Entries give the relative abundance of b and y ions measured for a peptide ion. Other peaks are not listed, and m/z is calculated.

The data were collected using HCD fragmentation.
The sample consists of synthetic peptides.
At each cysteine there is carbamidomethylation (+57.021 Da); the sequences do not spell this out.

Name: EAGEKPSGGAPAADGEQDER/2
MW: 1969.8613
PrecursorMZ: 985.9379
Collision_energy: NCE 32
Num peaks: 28
175.119 8 y1
201.087 5 b2
258.108 8 b3
304.162 35 y2
387.151 14 b4
419.188 2 y3
515.246 4 b5
547.247 6 y4
612.299 2 b6
699.331 2 b7
728.819 5 y15^2
733.311 43 y6
792.866 16 y16^2
848.338 7 y7
884.411 5 b10
885.898 3 y18^2
919.375 4 y8
921.417 4 y19^2
990.412 3 y9
1087.465 38 y10
1158.502 6 y11
1215.524 8 y12
1238.565 5 b14
1272.545 11 y13
1359.577 10 y14
1456.630 100 y15
1584.725 4 y16
1667.714 2 b18

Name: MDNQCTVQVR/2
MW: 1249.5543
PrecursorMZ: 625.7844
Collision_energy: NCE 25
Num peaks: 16
175.119 77 y1
247.075 21 b2
274.187 43 y2
361.118 15 b3
402.246 87 y3
445.729 18 y7^2
489.176 27 b4
501.314 33 y4
502.751 26 y8^2
560.264 29 y9^2
602.362 73 y5
649.207 15 b5
762.393 100 y6
890.451 51 y7
1004.494 22 y8
1119.521 21 y9

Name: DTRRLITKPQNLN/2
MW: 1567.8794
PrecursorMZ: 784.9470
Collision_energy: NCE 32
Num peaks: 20
133.061 1 y1
217.082 1 b2
360.188 1 y3
373.183 2 b3
492.801 2 b8^2
529.284 2 b4
585.299 15 y5
605.357 6 b10^2
662.378 13 b11^2
676.910 2 y11^2
713.394 5 y6
718.920 81 b12^2
727.434 100 y12^2
755.452 4 b6
814.442 3 y7
856.500 1 b7
927.526 1 y8
984.595 5 b8
1040.610 1 y9
1196.711 1 y10

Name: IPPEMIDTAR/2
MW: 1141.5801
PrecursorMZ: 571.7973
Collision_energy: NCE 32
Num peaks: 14
175.119 3 y1
211.144 9 b2
246.156 1 y2
308.197 1 b3
347.204 6 y3
462.231 2 y4
466.729 19 y8^2
515.255 100 y9^2
568.280 1 b5
575.315 3 y5
706.355 6 y6
835.398 4 y7
932.451 55 y8
1029.503 2 y9

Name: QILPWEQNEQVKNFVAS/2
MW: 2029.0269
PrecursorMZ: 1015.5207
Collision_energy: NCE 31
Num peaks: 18
177.087 4 y2
242.150 100 b2
276.155 2 y3
355.234 49 b3
423.224 2 y4
665.362 22 y6
764.430 6 y7
838.407 12 y14^2
892.489 6 y8
894.949 3 y15^2
1135.574 4 y10
1138.553 7 b9
1263.633 4 y11
1365.680 3 b11
1392.675 6 y12
1578.755 3 y13
1675.807 13 y14
1788.891 3 y15

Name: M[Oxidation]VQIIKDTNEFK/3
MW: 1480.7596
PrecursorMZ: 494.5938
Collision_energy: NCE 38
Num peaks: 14
147.113 100 y1
247.111 14 b2
294.181 67 y2
375.170 16 b3
423.224 18 y3
441.222 22 y7^2
488.254 9 b4
497.764 15 y8^2
537.267 12 y4
554.306 10 y9^2
638.314 31 y5
753.341 52 y6
881.436 43 y7
994.520 15 y8

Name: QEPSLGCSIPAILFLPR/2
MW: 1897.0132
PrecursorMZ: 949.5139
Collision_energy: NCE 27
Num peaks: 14
258.108 8 b2
272.172 15 y2
385.256 7 y3
532.324 6 y4
612.299 5 b6
645.408 8 y5
820.963 100 y15^2
926.582 66 y8
972.445 6 b9
1039.666 7 y9
1126.698 14 y10
1286.729 10 y11
1343.750 30 y12
1640.919 12 y15

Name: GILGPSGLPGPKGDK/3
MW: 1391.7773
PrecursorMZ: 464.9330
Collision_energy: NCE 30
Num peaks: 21
147.113 20 y1
171.113 34 b2
284.197 9 b3
319.161 7 y3
341.218 6 b4
349.695 15 y7^2
434.748 4 y9^2
447.256 3 y4
478.264 9 y10^2
526.790 50 y11^2
544.309 5 y5
555.301 68 y12^2
582.325 7 b7
601.330 8 y6
611.843 9 y13^2
623.843 3 b14^2
698.383 100 y7
811.467 4 y8
868.489 10 y9
955.521 10 y10
1109.595 4 y12

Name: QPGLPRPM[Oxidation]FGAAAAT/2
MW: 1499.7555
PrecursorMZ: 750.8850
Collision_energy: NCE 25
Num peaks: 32
120.066 25 y1
191.103 67 y2
226.119 10 b2
262.140 16 y3
283.140 6 b3
333.177 15 y4
396.224 26 b4
404.214 3 y5
461.235 3 y6
520.771 2 b9^2
553.277 12 y11^2
584.800 8 b11^2
608.304 4 y7
620.319 27 b12^2
638.329 11 y13^2
649.378 6 b6
655.837 75 b13^2
686.856 18 y14^2
691.356 100 b14^2
852.392 11 y9
893.466 2 b8
1008.493 3 y10
1040.535 3 b9
1097.556 2 b10
1105.546 76 y11
1168.593 7 b11
1218.630 2 y12
1239.630 9 b12
1275.651 20 y13
1310.667 10 b13
1372.704 2 y14
1381.704 2 b14

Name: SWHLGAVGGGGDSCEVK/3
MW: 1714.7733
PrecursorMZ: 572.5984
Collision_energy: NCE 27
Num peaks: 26
147.113 70 y1
246.181 16 y2
311.647 7 y5^2
369.160 7 y6^2
375.224 10 y3
397.671 15 y7^2
411.178 23 b3
426.182 40 y8^2
433.219 9 b9^2
454.693 31 y9^2
483.203 22 y10^2
524.262 11 b4
532.737 8 y11^2
535.254 24 y4
581.283 16 b5
622.286 67 y5
652.320 100 b6
721.838 7 y15^2
751.389 65 b7
794.335 58 y7
808.410 28 b8
851.356 46 y8
865.432 15 b9
908.378 33 y9
922.453 9 b10
965.399 77 y10